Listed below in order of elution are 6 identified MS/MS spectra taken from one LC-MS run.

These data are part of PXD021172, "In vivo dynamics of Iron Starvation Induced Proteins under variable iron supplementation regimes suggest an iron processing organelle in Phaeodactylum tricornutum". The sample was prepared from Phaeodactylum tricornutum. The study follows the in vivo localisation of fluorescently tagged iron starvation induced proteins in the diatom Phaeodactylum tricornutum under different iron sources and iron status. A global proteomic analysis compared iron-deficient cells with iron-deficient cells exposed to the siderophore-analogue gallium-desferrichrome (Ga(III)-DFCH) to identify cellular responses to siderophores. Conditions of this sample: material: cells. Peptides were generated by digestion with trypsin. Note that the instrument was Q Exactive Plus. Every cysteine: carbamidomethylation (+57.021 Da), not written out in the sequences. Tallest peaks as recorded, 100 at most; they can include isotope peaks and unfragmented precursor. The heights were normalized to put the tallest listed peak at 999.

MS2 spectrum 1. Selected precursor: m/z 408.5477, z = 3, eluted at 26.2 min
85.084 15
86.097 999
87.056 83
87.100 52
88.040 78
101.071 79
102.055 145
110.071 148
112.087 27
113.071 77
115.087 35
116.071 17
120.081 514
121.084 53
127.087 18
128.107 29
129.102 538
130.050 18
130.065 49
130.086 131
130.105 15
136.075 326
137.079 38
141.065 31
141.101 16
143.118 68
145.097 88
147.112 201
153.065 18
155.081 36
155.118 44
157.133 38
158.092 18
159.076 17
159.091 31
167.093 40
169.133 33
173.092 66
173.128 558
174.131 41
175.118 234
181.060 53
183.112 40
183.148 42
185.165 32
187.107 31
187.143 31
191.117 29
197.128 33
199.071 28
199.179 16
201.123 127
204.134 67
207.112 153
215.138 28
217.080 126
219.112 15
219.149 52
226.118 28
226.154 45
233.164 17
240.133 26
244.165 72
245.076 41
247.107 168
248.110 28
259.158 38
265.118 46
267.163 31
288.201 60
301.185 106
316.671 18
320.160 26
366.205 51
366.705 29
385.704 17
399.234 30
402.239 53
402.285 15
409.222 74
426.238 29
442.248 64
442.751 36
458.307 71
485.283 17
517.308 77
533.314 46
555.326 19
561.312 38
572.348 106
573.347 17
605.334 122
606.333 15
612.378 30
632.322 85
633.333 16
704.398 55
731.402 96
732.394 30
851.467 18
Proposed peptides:
1) EYSIVDDRVK: 0.98
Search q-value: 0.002; Order taken from the database: E1-I4, R8-V9
Peak labels: 86.097: Imm-L/I | 129.102: y1-H2O | 136.075: Imm-Y | 147.112: y1 | 102.055: a1 | 130.086: y1-NH3 | 731.402: y6 | 88.040: Imm-D | 517.308: y4 | 87.100: Imm-L/I M+1 | 366.205: y6 2+ | 265.118: a2 | 137.079: Imm-Y M+1 | 259.158: y4 2+ | 366.705: y6 2+ M+1 | 112.087: Imm-R-NH3 | 316.671: y5 2+ | 402.285: y3

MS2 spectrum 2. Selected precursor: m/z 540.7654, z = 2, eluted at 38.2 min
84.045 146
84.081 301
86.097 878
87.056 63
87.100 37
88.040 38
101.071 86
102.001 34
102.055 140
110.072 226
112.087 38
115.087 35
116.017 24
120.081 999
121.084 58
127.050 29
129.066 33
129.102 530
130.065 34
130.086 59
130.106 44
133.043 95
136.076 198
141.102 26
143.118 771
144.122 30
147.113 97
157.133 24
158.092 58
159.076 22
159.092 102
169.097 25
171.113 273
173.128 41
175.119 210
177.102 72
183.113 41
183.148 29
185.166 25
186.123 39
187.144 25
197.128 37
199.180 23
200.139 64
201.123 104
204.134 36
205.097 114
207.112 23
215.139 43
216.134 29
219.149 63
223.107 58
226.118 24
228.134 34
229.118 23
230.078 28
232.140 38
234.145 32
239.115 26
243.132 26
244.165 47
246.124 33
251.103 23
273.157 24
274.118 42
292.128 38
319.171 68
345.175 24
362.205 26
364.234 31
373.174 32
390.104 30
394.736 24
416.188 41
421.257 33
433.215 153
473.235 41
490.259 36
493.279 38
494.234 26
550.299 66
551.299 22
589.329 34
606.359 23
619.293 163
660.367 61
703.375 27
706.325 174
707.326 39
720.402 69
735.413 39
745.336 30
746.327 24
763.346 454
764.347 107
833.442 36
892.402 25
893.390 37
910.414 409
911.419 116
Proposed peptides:
1) AVFGSWNSGR: 0.99
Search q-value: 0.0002; Order taken from the database: A1-V2
Peak labels: 120.081: Imm-F | 143.118: a2 | 763.346: y7 | 910.414: y8 | 171.113: b2 | 175.119: y1 | 706.325: y6 | 619.293: y5 | 433.215: y4 | 911.419: y8 M+1 | 205.097: int FG | 764.347: y7 M+1 | 159.092: Imm-W | 177.102: int FG-CO | 319.171: y3 | 87.056: Imm-N | 158.092: y1-NH3 | 121.084: Imm-F M+1 | 274.118: int SW | 416.188: y4-NH3 | 707.326: y6 M+1 | 112.087: Imm-R-NH3 | 232.140: y2 | 292.128: int FGS | 893.390: y8-NH3 | 246.124: int SW-CO | 373.174: y7-H2O 2+ | 144.122: a2 M+1 | 745.336: b7-NH3 | 892.402: y8-H2O | 746.327: y7-NH3

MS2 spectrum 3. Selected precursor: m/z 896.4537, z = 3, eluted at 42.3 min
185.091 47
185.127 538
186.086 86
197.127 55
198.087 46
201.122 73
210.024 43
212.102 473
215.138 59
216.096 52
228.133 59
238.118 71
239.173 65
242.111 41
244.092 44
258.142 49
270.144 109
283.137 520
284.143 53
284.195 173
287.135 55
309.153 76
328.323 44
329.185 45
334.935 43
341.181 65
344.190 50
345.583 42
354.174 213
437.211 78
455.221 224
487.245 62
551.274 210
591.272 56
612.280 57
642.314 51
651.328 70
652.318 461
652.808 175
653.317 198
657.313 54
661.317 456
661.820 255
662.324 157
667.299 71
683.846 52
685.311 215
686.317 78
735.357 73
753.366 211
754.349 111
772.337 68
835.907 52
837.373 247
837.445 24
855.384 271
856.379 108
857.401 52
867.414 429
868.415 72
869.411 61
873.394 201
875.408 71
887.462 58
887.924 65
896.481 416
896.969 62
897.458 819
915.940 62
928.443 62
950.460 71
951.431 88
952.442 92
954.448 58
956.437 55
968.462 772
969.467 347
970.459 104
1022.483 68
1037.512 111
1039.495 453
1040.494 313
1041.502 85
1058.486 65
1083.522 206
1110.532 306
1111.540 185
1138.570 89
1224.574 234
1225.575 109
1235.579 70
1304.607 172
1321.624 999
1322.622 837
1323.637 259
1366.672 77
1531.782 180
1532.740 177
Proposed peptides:
1) ALVPATGQTESTPIPNAATNTTTSSTR: 0.90
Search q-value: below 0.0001; Order taken from the database: A1-L2, P4-T12, P13-I14, T23-R27
Peak labels: 1321.624: y13 | 1322.622: y13 M+1 | 968.462: y9 | 185.127: b2 | 283.137: int PNA | 212.102: int PN | 652.318: y6 | 661.317: y13 2+ | 1039.495: y10 | 867.414: y8 | 969.467: y9 M+1 | 1040.494: y10 M+1 | 1110.532: y11 | 1323.637: y13 M+2 | 661.820: y13 2+ M+1 | 1224.574: y12 | 455.221: int PATGQ | 354.174: int PNAA | 753.366: y7 | 551.274: y5 | 653.317: y6 M+1 | 1111.540: y11 M+1 | 1531.782: y15 | 652.808: y13-NH3 2+ | 284.195: b3 | 1304.607: y13-NH3 | 662.324: y13 2+ M+2 | 1037.512: b11-H2O | 270.144: int PAT | 1225.575: y12 M+1 | 952.442: y9-NH3 M+1 | 1138.570: b12-H2O | 951.431: y9-NH3 | 186.086: int GQ | 1041.502: y10 M+2 | 735.357: y7-H2O | 868.415: y8 M+1 | 950.460: y9-H2O | 1022.483: y10-NH3 | 915.940: y18-H2O 2+ | 869.411: y8 M+2 | 287.135: int TGQ | 197.127: int VP | 284.143: int PNA M+1 | 216.096: int TN | 198.087: int TN-H2O

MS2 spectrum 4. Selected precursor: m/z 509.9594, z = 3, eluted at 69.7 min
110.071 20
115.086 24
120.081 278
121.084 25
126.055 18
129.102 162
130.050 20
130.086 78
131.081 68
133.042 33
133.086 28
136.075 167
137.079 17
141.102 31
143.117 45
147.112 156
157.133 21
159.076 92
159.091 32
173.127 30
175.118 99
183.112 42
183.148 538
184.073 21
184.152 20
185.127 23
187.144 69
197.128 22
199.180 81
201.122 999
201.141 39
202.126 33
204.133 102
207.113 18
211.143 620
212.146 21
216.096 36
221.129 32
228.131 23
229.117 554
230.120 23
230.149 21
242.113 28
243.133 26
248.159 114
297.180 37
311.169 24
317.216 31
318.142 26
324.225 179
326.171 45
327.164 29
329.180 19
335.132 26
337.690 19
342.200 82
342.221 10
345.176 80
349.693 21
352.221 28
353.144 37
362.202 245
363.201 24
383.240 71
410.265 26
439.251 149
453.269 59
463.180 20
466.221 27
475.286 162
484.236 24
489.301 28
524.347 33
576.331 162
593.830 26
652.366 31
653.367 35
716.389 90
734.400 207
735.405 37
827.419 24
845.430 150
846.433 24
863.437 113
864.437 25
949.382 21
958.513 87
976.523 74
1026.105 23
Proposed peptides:
1) DLLPLIEGTTINTK: 0.99
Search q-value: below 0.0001; Order taken from the database: D1-L2, G8-T9
Peak labels: 201.122: a2 | 211.143: int LP | 229.117: b2 | 183.148: int LP-CO | 362.202: y3 | 734.400: y7 | 324.225: int LLP | 576.331: y5 | 129.102: y1-H2O | 475.286: y4 | 147.112: y1 | 845.430: y8-H2O | 439.251: b4 | 248.159: y2 | 863.437: y8 | 159.076: int GT | 716.389: y7-H2O | 958.513: y9-H2O | 342.200: b3 | 345.176: y3-NH3 | 130.086: y1-NH3 | 976.523: y9 | 131.081: int GT-CO | 453.269: int PLIE | 735.405: y7 M+1 | 216.096: int NT | 202.126: a2 M+1 | 593.830: y11 2+ | 243.133: int IE | 864.437: y8 M+1 | 311.169: int TIN-H2O | 846.433: y8-H2O M+1 | 230.120: b2 M+1 | 228.131: int IN | 230.149: y2-H2O | 212.146: int LP M+1 | 184.152: int LP-CO M+1 | 329.180: int TIN

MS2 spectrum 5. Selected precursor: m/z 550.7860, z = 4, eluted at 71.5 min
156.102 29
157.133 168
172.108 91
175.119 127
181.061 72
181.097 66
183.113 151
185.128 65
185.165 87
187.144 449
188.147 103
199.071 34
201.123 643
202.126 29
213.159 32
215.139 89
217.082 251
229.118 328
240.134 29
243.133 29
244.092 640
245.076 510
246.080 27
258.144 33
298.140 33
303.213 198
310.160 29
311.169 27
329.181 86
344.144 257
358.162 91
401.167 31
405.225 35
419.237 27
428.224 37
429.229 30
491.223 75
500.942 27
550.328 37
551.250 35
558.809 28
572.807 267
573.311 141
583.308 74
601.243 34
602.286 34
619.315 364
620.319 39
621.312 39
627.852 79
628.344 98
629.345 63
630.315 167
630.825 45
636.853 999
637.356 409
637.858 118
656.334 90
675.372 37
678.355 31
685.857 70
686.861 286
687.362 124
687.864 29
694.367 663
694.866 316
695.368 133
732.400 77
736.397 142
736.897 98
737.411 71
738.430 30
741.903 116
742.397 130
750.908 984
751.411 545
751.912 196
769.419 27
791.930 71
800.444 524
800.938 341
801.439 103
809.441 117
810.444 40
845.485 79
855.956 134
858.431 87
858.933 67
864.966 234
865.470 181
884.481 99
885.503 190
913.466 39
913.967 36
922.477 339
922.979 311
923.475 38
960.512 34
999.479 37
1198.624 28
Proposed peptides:
1) AGDLDEVLDGVRDLISNDRK: 0.99
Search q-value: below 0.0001; Order taken from the database: A1-D3, G10-V11, S16-D18, R19-K20
Peak labels: 636.853: y11 2+ | 750.908: y13 2+ | 694.367: y12 2+ | 201.123: int IS | 244.092: b3 | 751.411: y13 2+ M+1 | 800.444: y14 2+ | 245.076: int DE | 637.356: y11 2+ M+1 | 619.315: y5 | 800.938: y14 2+ M+1 | 922.477: y16 2+ | 229.118: int DL | 694.866: y12 2+ M+1 | 922.979: y16 2+ M+1 | 344.144: int DLD | 217.082: int DE-CO | 864.966: y15 2+ | 303.213: y2 | 751.912: y13 2+ M+2 | 865.470: y15 2+ M+1 | 183.113: int IS-H2O | 855.956: y15-H2O 2+ | 695.368: y12 2+ M+2 | 742.397: y13-NH3 2+ | 637.858: y11 2+ M+2 | 741.903: y13-H2O 2+ | 801.439: y14 2+ M+2 | 628.344: y11-NH3 2+ | 358.162: int LDE | 185.165: int VL-CO | 845.485: y7 | 627.852: y11-H2O 2+ | 732.400: y6 | 791.930: y14-NH3 2+ | 685.857: y12-NH3 2+ | 913.466: y16-H2O 2+ | 620.319: y5 M+1 | 923.475: y16 2+ M+2 | 428.224: int DGVR | 913.967: y16-H2O 2+ M+1 | 602.286: y5-NH3 | 601.243: b6 | 960.512: y8 | 213.159: int VL | 401.167: int GDLD | 202.126: int IS M+1 | 310.160: y5 2+ | 558.809: y9 2+ | 500.942: y13 3+ | 246.080: int DE M+1

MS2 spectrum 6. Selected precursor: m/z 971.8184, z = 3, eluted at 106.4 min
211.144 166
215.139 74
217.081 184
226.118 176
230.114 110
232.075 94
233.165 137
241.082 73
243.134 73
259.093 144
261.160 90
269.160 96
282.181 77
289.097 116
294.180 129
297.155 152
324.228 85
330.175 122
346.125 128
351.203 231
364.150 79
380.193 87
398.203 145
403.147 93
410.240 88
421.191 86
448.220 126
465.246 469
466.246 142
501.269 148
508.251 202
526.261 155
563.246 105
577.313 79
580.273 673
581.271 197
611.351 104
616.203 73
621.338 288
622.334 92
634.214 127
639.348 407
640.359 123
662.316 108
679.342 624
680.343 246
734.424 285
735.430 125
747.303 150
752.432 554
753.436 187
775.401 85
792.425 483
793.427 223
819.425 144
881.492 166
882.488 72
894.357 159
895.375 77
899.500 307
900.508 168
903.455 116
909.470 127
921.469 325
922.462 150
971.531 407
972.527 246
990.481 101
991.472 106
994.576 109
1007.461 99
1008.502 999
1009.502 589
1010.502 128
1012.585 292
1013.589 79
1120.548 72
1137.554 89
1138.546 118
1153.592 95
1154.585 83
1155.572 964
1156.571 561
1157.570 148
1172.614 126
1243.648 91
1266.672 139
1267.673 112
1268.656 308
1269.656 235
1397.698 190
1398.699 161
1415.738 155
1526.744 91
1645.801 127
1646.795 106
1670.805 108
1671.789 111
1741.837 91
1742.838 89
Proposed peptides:
1) GPAATGALIFLCAGSEELFSEIVDNGFK: 0.99
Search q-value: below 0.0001; Order taken from the database: G1-A3, G6-A7, G14-S15, F27-K28
Peak labels: 1008.502: y9 | 1155.572: y10 | 580.273: y5 | 679.342: y6 | 1009.502: y9 M+1 | 1156.571: y10 M+1 | 752.432: b9 | 792.425: y7 | 465.246: y4 | 639.348: b8 | 921.469: y8 | 1268.656: y11 | 899.500: b10 | 1012.585: b11 | 621.338: b8-H2O | 734.424: b9-H2O | 680.343: y6 M+1 | 1269.656: y11 M+1 | 351.203: y3 | 793.427: y7 M+1 | 508.251: b7-H2O | 581.271: y5 M+1 | 1397.698: y12 | 753.436: b9 M+1 | 217.081: int SE | 226.118: b3 | 900.508: b10 M+1 | 881.492: b10-H2O | 1398.699: y12 M+1 | 526.261: b7 | 297.155: b4 | 1157.570: y10 M+2 | 398.203: b5 | 259.093: int EE | 466.246: y4 M+1 | 233.165: int IF-CO | 294.180: y2 | 346.125: int SEE | 1010.502: y9 M+2 | 1645.801: b17 | 1172.614: b12 | 448.220: y4-NH3 | 735.430: b9-H2O M+1 | 1138.546: y10-NH3 | 903.455: y8-H2O | 289.097: int CAG | 230.114: int ATG | 994.576: b11-H2O | 662.316: y6-NH3 | 1670.805: y15 | 1646.795: b17 M+1 | 991.472: y9-NH3 | 563.246: y5-NH3 | 611.351: a8 | 990.481: y9-H2O | 269.160: a4 | 232.075: int CA | 403.147: int GSEE | 1526.744: y13 | 1243.648: b13 | 1741.837: y16 | 261.160: int IF | 1137.554: y10-H2O | 1742.838: y16 M+1 | 380.193: b5-H2O | 421.191: int FLC | 775.401: y7-NH3 | 364.150: int FSE | 1013.589: b11 M+1 | 215.139: int EL-CO | 241.082: int EE-H2O | 243.134: int EL | 882.488: b10-H2O M+1